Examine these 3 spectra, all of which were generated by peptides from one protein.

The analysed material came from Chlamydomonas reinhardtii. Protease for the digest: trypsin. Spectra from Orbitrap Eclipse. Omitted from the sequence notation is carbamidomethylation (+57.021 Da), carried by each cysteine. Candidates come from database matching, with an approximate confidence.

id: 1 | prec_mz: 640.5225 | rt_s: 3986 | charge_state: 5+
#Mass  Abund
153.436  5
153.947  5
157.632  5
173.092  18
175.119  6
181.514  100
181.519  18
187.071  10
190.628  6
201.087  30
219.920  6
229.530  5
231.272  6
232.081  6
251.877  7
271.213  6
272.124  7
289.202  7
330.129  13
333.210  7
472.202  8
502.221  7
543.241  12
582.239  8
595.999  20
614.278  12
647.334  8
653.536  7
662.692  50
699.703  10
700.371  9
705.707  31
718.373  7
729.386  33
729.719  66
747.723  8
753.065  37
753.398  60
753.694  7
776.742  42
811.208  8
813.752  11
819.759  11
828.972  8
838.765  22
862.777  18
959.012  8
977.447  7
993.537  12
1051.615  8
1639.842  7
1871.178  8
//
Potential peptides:
- AEEAAAAAGEAAAEAEEAVEDLRLELSTVRR (confident)
Annotation: y19(3+) M+1 729.719; y20(3+) M+1 753.398; y17(3+) 662.692; y21(3+) 776.742; y20(3+) 753.065; y19(3+) 729.386; y18(3+) 705.707; b2 201.087; y23(3+) 838.765; y15(3+) 595.999; a2 173.092; b3 330.129; y17(2+) 993.537; b7 614.278; b6 543.241; y22(3+) 819.759; internal GE 187.071; b5 472.202; y14(2+) 828.972; internal EAA 272.124; y1 175.119

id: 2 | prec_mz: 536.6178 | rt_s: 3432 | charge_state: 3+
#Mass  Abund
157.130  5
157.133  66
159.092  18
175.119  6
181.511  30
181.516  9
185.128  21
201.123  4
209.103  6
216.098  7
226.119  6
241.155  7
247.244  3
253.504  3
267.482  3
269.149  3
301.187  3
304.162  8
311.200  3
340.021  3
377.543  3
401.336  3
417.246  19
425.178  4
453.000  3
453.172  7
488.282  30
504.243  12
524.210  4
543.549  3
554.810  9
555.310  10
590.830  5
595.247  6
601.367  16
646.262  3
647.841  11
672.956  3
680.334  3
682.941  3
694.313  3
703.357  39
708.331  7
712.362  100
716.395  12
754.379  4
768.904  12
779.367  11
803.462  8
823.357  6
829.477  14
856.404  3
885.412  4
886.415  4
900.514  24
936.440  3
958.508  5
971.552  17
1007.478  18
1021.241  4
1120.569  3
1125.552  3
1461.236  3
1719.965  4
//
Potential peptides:
- ALEDAHAALDLALER (confident)
Annotation: y13(2+) 712.362; a2 157.133; y13-18(2+) 703.357; y4 488.282; y8 900.514; b2 185.128; y3 417.246; b10 1007.478; y9 971.552; y5 601.367; y7 829.477; y14(2+) 768.904; y6 716.395; b10(2+) 504.243; b8 779.367; y12(2+) 647.841; y10(2+) M+1 555.310; y10(2+) 554.810; y2 304.162; b7 708.331; internal EDAH 453.172; internal AH 209.103; y1 175.119; y5(2+) 301.187; a7 680.334; b11 1120.569

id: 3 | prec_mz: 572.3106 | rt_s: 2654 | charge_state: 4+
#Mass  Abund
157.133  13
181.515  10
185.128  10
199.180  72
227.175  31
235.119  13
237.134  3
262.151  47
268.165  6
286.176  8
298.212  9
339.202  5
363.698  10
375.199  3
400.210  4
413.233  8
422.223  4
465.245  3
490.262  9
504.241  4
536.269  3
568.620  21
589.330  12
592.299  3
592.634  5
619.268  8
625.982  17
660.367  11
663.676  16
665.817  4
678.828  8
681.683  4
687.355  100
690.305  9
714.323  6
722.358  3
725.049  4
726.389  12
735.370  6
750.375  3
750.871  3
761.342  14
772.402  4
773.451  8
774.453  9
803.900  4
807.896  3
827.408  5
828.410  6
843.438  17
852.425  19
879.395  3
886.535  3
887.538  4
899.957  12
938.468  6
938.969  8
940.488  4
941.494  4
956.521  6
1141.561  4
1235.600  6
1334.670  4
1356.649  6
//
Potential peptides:
- LIAITAPHISQSNDVHVLDSR (confident)
Annotation: y19(3+) 687.355; a2 199.180; y2 262.151; b2 227.175; y15(3+) 568.620; y15(2+) 852.425; y17(3+) 625.982; y18(3+) 663.676; internal IA-28 157.133; internal PH 235.119; y5 589.330; y6 726.389; y6(2+) 363.698; internal IA 185.128; y4 490.262; b3 298.212; y7(2+) 413.233; internal AIT 286.176; y12(2+) 678.828; y17(2+) M+1 938.969; internal AIT-18 268.165; y17(2+) 938.468; y13(2+) 735.370; y12 1356.649; y16(3+) M+1 592.634; y20(3+) 725.049; y14(2+) 803.900; b15-17(2+) 772.402; y10 1141.561; y8 M+1 941.494; y8 940.488; y16(3+) 592.299; y14(3+) 536.269; internal VH 237.134; internal HVLD 465.245
Further peaks fit a co-eluting peptide: IRLEMEALAADEAER, charge 3, m/z 572.96; its peaks: y3 375.199; y4 504.241; y5 619.268; y6 690.305; y7 761.342; b7 843.438; b8 956.521

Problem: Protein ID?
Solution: Uncharacterized protein (CHLRE_08g367250v5, A0A2K3DGY1).